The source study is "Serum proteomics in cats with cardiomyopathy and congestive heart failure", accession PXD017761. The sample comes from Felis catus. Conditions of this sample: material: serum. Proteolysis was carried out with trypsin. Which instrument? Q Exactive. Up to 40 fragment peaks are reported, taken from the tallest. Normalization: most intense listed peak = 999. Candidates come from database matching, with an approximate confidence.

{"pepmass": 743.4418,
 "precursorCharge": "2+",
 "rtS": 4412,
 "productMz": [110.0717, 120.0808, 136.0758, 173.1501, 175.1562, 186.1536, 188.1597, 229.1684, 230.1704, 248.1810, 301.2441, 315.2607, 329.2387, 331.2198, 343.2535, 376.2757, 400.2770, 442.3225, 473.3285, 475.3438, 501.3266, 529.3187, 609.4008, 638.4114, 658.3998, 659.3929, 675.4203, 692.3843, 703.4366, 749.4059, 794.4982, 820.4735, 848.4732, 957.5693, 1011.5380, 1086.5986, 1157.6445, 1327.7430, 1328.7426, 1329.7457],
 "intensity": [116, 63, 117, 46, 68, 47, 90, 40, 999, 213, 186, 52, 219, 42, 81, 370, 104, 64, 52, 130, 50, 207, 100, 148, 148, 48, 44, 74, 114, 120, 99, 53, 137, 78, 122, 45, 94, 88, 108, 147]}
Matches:
* (+229.16)-VAEYGVYVK(+229.16) (prob. 99%)
Mods: a TMT 6/10/11-plex tag on the N-terminus and a TMT 6/10/11-plex tag on K9; Molecular formula: C65[13C]8H114N12[15N]2O18; Mass error: +3.1 ppm; Bonds covered: 8 of 8; Order taken from the database: none
Fragment ions: 136.0758 = immonium Y; 230.1704 = tag ion; 301.2441 = a1; 329.2387 = b1; 376.2757 = y1; 400.2770 = b2; 475.3438 = y2; 501.3266 = a3; 529.3187 = b3; 638.4114 = y3; 692.3843 = b4; 749.4059 = b5; 794.4982 = y5; 820.4735 = a6; 848.4732 = b6; 957.5693 = y6; 1011.5380 = b7; 1086.5986 = y7; 1157.6445 = y8